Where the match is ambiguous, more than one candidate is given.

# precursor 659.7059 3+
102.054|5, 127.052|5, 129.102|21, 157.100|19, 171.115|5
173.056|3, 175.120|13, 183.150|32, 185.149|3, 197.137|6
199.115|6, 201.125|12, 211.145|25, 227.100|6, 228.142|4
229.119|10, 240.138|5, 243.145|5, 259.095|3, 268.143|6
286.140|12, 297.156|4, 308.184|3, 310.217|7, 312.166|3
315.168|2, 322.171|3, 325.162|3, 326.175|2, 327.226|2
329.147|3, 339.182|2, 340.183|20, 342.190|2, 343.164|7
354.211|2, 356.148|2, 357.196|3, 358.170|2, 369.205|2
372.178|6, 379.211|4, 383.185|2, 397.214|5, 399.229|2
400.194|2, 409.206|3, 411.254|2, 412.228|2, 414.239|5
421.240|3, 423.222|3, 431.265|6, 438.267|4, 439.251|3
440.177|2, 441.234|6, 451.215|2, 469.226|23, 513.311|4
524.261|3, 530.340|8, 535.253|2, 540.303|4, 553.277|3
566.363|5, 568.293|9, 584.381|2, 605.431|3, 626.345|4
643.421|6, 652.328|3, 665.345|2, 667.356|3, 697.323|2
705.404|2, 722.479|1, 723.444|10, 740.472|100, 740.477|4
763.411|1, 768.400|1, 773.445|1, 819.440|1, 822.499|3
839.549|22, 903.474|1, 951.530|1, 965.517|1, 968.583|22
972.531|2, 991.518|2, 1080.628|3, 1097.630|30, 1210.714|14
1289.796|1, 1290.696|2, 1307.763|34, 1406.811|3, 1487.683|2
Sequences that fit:
1) GDLGVEVPLEEVPLVQKR (confidence 0.99)
Monoisotopic mass: 1976.0942 Da; Precursor mass error: +0.8 ppm; Explained intensity: 42%; Cleavages seen: 14 of 17; Source protein: Pyruvate kinase (pyk, Q46078); Residues: 243-260; Taxon: Corynebacterium glutamicum; Precursor neutral mass: 1976.096 Da; Residues whose order the peaks leave open: G1-D2, V5-E6, Q16-K17
Peak labels: 102.054 is immonium E, 173.056 is b2, 175.120 is y1, 286.140 is b3, 315.168 is a4, 340.183 is int PLE, 343.164 is b4, 372.178 is int LEE, 414.239 is y3-17, 431.265 is y3, 439.251 is int EVPL, 469.226 is int PLEE, 513.311 is y4-17, 530.340 is y4, 540.303 is y9-18(2+), 566.363 is int PLVQK, 568.293 is int PLEEV, 643.421 is y5, 652.328 is b7-18, 665.345 is int PLEEVP, 723.444 is y6-17, 740.477 is y6, 839.549 is y7, 951.530 is y17-18(2+), 968.583 is y8, 991.518 is b10-18, 1097.630 is y9, 1210.714 is y10, 1307.763 is y11, 1406.811 is y12

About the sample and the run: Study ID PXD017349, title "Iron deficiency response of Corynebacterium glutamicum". Material from Corynebacterium glutamicum ATCC 13032 was analysed. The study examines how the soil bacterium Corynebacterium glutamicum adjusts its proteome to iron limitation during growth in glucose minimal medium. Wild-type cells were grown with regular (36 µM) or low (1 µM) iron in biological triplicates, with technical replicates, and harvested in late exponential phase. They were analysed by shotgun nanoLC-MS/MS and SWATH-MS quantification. Sample conditions: strain: ATCC 13032; genotype: wild type; material: cells; medium: glucose minimal medium; time: late exponential phase; treatment: regular iron; dose: 36 µM iron. Digestion enzyme: trypsin. Mass spectrometer used: TripleTOF 6600.